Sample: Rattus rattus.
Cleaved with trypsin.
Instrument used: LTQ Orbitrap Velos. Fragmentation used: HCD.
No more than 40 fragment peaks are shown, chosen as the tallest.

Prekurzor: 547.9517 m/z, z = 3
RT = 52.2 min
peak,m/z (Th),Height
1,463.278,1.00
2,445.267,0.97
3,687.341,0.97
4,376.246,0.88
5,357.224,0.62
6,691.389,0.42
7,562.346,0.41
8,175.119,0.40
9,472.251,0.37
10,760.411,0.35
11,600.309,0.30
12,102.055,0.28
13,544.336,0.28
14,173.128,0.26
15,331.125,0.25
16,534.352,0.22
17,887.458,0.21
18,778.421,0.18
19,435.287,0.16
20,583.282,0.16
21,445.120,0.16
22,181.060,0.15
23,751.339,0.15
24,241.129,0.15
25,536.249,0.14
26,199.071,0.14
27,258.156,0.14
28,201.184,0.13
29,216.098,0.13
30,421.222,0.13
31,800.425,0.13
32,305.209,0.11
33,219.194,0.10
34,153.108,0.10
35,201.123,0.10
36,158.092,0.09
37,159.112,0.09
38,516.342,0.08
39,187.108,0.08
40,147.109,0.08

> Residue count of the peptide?
Peptide length = 12 residues.

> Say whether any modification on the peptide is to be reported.
Yes, the peptide is modified: an iTRAQ 8-plex tag on the N-terminus and oxidation on M11.

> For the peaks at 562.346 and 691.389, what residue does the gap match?
It works out to 129.043, which fits glutamate (E) (residue mass 129.043).

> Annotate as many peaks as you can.
175.119 (y1); 421.222 (y3); 536.249 (y4); 751.339 (y6); 376.246 (b1); 463.278 (b2); 562.346 (b3); 691.389 (b4); 778.421 (b5); 158.092 (y1-NH3); 258.156 (y2-CH4SO); 357.224 (y3-CH4SO); 472.251 (y4-CH4SO); 600.309 (y5-CH4SO); 687.341 (y6-CH4SO); 800.425 (y7-CH4SO); 887.458 (y8-CH4SO); 445.267 (b2-H2O); 544.336 (b3-H2O); 760.411 (b5-H2O); 435.287 (a2); 534.352 (a3); 159.112 (internal SV-CO); 173.128 (internal SL-CO); 187.108 (internal SV); 201.123 (internal SL); 216.098 (internal SQ); 331.125 (internal SQD); 102.055 (immonium E); 305.209 (whole tag)

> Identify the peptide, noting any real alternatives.
[+304.2054]-ASVESLSQDVM[+15.9949]R
Assignment confidence: confident
Runners-up: n/a

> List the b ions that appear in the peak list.
b1, b2, b3, b4 and b5.

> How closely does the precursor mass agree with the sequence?
Error in ppm: -0.8 (calculated m/z 547.9522).

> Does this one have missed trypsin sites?
Missed sites: 0.

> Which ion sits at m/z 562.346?
m/z: 562.346 | Ion: b3 | Description: the first 3 residues (ASV), charge 1+